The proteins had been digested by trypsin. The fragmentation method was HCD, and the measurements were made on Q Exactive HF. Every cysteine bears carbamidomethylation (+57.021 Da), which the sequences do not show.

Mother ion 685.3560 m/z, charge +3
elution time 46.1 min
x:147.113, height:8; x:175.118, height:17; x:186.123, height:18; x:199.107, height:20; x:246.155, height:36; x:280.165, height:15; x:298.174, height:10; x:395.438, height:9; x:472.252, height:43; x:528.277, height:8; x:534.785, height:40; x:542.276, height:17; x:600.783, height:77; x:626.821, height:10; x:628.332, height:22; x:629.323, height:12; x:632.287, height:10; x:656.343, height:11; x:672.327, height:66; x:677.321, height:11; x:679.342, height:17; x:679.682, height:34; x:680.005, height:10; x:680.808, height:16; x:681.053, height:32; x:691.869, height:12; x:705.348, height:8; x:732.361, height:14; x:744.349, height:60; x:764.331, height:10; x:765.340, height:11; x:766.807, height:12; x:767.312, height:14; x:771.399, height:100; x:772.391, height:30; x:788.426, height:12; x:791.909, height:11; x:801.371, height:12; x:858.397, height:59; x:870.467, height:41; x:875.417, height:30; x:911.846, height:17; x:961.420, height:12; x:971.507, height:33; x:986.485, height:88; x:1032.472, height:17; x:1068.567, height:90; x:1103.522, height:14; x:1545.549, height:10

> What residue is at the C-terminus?
R (arginine).

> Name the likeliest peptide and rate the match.
IREETDGGKPTVVAEPEAR
Conf.: near certain

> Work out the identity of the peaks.
175.118: y1, 186.123: GK internal, 199.107: PT internal, 246.155: y2, 280.165: PTV-H2O internal, 298.174: PTV internal, 472.252: y4, 528.277: b4, 534.785: y10++, 542.276: b10++, 629.323: b5, 672.327: y6, 679.342: p-H2O+++, 679.682: p-NH3+++, 691.869: b13++, 744.349: b6, 771.399: y7, 791.909: b15++, 801.371: b7, 858.397: b8, 870.467: y8, 971.507: y9, 986.485: b9, 1068.567: y10

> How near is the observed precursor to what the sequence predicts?
Error +1.1 ppm vs. calculated m/z 685.3553.